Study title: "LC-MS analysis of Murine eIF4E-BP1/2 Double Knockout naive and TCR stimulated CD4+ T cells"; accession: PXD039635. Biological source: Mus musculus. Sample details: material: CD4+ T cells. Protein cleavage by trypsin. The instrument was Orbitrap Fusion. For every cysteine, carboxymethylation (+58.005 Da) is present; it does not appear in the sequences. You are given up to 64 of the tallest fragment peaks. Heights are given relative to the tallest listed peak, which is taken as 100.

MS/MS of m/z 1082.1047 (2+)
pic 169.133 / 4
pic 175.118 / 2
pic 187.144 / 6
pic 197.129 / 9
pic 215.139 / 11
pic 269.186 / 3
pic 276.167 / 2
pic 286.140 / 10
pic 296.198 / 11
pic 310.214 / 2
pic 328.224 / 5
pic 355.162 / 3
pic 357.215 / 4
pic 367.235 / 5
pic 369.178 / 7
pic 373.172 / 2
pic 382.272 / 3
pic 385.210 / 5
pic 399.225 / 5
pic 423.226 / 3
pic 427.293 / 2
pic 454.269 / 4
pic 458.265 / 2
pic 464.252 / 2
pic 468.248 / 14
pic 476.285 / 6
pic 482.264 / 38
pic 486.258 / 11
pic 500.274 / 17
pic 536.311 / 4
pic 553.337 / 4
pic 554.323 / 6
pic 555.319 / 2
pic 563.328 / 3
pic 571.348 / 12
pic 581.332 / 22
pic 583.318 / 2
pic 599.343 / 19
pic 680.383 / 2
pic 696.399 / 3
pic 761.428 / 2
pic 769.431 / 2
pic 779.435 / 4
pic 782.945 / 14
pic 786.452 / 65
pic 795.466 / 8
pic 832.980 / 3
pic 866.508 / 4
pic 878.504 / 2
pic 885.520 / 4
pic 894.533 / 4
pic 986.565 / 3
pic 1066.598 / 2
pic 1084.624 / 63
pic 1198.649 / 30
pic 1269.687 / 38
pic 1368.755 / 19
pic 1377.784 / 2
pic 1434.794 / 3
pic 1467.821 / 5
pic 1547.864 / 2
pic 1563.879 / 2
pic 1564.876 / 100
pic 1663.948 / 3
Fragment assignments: 175.12 = y1, 276.17 = y2, 476.29 = y4, 786.45 = y7, 885.52 = y8, 986.57 = y9, 1198.65 = y11, 1269.69 = y12, 1368.76 = y13, 1467.82 = y14, 1564.88 = y15, 782.95 = y15++, 1663.95 = y16, 215.14 = b2, 328.22 = b3, 500.27 = b5, 599.34 = b6, 696.40 = b7, 795.47 = b8, 894.53 = b9, 769.43 = y7-NH3, 1066.60 = y10-NH3, 1547.86 = y15-NH3, 197.13 = b2-H2O, 310.21 = b3-H2O, 367.24 = b4-H2O, 482.26 = b5-H2O, 581.33 = b6-H2O, 187.14 = a2, 571.35 = a6, 286.14 = internal LGD, 296.20 = internal VPV, 369.18 = internal GDVP, 385.21 = internal LGDV, 399.23 = internal LLGD
Leading candidate: TLLGDVPVVADPTVPNVTVTR (99%)
Chemical formula: C96H163N25O31 | Cleavages seen: 14 of 20 | Source protein: Rho GDP-dissociation inhibitor 2 (Arhgdib, Q61599) | Residues: 50-70 | Taxon: Mus musculus | Order taken from the database: T1-L2, G4-D5, D11-P12, P15-V17, T18-V19